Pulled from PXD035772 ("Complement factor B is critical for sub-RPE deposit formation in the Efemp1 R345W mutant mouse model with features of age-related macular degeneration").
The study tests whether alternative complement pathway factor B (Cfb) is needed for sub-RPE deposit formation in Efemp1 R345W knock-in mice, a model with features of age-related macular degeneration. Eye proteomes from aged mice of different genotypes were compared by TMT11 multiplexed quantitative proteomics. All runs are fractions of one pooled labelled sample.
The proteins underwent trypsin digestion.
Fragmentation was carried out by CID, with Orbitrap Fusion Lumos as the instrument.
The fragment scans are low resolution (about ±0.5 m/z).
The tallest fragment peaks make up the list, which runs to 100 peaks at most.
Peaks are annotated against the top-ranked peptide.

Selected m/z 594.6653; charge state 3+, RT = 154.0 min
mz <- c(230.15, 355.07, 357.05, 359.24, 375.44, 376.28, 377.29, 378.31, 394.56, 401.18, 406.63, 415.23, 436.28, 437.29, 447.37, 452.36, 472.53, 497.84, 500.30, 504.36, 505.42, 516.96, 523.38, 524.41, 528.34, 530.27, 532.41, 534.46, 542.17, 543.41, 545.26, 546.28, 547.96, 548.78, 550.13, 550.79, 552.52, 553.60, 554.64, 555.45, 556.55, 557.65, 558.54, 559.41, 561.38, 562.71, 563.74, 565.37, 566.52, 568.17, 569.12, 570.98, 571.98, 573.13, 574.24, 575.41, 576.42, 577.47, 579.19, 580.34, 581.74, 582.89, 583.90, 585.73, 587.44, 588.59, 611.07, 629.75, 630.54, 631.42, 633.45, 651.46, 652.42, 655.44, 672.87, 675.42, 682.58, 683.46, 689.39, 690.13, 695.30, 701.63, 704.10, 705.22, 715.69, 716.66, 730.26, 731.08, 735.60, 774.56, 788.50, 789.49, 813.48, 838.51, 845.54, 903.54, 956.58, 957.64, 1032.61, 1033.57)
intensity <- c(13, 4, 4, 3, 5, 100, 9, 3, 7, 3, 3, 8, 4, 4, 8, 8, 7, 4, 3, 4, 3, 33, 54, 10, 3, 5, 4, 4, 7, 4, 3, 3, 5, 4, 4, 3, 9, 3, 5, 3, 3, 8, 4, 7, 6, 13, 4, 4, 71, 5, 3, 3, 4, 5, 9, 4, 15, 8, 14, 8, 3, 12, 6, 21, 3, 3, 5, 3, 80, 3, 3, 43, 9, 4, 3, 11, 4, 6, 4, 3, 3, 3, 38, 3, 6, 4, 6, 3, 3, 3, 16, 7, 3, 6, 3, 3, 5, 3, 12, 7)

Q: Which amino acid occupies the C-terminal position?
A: Lysine, i.e. K.

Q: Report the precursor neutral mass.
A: 1780.974 Da, from (m/z − 1.00728) × 3.

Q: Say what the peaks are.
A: 376.28 [y1] | 630.54 [b10^2+] | 566.52 [b8^2+] | 523.38 [y2] | 651.46 [y4] | 704.10 [b11^2+] | 516.96 [b7^2+] | 788.50 [b5] | 576.42 [y3-H2O] | 1032.61 [b7] | 675.42 [b4] | 524.41 [y2 isotope] | 652.42 [y4 isotope] | 377.29 [y1 isotope] | 415.23 [b2] | 789.49 [b5 isotope] | 1033.57 [b7 isotope] | 497.84 [y7^2+] | 903.54 [b6]

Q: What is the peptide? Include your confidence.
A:
- (tmt)-GQPYIDEVGAFK(tmt) (confident)